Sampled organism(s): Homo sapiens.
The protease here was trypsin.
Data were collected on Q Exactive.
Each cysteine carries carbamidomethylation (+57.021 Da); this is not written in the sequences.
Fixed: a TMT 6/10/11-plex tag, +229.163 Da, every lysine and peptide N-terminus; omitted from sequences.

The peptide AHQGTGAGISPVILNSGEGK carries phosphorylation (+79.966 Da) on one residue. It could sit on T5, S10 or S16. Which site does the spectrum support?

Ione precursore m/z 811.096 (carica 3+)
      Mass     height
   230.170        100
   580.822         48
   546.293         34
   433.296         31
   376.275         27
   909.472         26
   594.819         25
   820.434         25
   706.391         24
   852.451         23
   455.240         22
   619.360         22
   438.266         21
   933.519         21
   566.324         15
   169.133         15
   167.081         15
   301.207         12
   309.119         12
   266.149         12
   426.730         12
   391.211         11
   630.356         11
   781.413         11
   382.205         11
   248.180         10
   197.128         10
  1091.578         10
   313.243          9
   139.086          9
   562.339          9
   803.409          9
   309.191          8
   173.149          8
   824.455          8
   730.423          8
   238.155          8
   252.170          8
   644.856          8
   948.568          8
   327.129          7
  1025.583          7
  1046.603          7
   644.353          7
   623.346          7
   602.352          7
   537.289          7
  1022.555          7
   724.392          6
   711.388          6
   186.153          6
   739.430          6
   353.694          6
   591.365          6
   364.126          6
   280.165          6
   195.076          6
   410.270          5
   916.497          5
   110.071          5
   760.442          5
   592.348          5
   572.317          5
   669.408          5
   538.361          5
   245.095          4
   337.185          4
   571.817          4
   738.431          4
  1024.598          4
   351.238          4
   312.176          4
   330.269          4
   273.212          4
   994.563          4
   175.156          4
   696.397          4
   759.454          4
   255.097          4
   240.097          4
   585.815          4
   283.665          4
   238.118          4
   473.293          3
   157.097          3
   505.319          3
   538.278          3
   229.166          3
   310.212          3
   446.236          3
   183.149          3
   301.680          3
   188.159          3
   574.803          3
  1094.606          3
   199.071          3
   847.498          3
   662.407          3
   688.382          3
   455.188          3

S10 is the modified position, so the peptide reads AHQGTGAGIS(+79.97)PVILNSGEGK. With the modification on S10 there is a fit to b_8^2 at 455.240, b_7 at 852.451 and b_8 at 909.472; with it on T5 there is not. ion(s): y_6 at 820.434, y_7 at 933.519 and y_8 at 1046.603 | fits: S10 | does not fit: S16.

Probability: 0.99
Ion assignments: cleaved tag (230.170), b_10-H3PO4^2 (546.293), y_2 (433.296), y_1 (376.275), b_8 (909.472), b_11-H3PO4^2 (594.819), y_6 (820.434), y_5 (706.391), b_7 (852.451), b_8^2 (455.240), y_4 (619.360), b_2 (438.266), y_7 (933.519), b_3 (566.324), PV-CO internal (169.133), b_1 (301.207), b_7^2 (426.730), b_6^2 (391.211), b_6 (781.413), b_6-H2O^2 (382.205), PV internal (197.128), b_10-H3PO4 (1091.578), y_3 (562.339), y_6-NH3 (803.409), a_7 (824.455), b_12-H3PO4^2 13C (644.856), y_8 (1046.603), b_12-H3PO4^2 (644.353), b_4 (623.346), b_9 (1022.555), b_5 (724.392), S(+79.97)PV internal (364.126), a_2 (410.270), y_7-NH3 (916.497), imm. H (110.071), b_4^2 (312.176), a_1 (273.212), a_9 (994.563), a_5 (696.397), b_3^2 (283.665), PVI internal (310.212), b_8-H2O^2 (446.236), y_5-H2O (688.382)